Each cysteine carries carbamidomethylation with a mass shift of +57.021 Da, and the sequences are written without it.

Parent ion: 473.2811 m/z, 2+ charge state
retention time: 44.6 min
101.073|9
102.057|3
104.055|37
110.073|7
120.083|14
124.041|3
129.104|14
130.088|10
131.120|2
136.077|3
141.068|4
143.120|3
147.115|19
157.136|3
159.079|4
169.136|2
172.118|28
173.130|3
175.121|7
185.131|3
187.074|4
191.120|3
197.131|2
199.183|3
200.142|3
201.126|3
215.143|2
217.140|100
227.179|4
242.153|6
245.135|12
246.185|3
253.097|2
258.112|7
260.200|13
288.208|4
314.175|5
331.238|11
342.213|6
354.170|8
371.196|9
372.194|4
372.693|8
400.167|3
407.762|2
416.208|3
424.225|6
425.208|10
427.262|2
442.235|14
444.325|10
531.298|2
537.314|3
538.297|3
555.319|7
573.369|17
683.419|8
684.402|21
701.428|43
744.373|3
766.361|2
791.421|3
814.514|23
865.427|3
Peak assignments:
147.115 → y1 +K
260.200 → y2 +I
331.238 → y3 +A
444.325 → y4 +L
573.369 → y5 +E
701.428 → y6 +Q
814.514 → y7 +L
407.762 → y7^2
245.135 → b2 +ML
129.104 → y1-18
130.088 → y1-17
683.419 → y6-18
684.402 → y6-17
342.213 → y6-18^2
217.140 → a2
157.136 → int. LA-28
185.131 → int. LA
242.153 → int. LQ
258.112 → int. QE
314.175 → int. ELA
371.196 → int. LQE
427.262 → int. ELAI
442.235 → int. QELA
101.073 → imm Q
102.057 → imm E
104.055 → imm M
Possible identities:
1) MLQELAIK	0.99
PTMs: none
Chemical formula: C42H76N10O12S
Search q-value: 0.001
Order not fixed by the main ion series: none

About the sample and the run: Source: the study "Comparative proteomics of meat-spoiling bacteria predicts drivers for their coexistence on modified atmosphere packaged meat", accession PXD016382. Protein cleavage by trypsin. The measurements used Q Exactive HF-X as the mass spectrometer and HCD for fragmentation.